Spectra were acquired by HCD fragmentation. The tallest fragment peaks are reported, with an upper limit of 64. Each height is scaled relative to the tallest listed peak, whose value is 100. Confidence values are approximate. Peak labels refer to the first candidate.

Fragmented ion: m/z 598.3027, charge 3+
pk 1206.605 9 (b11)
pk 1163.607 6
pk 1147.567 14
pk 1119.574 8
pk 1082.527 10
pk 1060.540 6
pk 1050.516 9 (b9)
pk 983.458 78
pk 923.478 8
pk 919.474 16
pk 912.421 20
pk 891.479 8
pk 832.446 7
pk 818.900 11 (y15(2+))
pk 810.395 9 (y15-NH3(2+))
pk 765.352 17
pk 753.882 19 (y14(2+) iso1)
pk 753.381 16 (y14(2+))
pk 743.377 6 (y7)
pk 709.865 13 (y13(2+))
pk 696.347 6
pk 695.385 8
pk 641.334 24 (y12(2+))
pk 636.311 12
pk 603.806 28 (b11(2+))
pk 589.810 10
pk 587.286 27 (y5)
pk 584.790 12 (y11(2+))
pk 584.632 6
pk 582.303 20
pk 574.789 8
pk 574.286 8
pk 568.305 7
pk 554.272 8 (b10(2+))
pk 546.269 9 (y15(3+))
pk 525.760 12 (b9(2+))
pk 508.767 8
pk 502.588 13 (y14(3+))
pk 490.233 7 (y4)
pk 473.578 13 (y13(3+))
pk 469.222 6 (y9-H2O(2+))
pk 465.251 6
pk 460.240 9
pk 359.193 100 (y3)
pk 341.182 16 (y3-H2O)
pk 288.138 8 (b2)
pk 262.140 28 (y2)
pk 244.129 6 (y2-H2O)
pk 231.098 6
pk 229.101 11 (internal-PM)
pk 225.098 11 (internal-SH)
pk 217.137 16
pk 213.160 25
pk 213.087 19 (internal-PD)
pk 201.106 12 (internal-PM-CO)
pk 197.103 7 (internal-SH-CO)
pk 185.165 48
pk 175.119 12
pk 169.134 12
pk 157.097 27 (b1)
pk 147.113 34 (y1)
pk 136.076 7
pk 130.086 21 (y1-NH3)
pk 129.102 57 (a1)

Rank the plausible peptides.
(carb)-LMSHLGRPDGVPMPDK
Confidence in the match: 0.90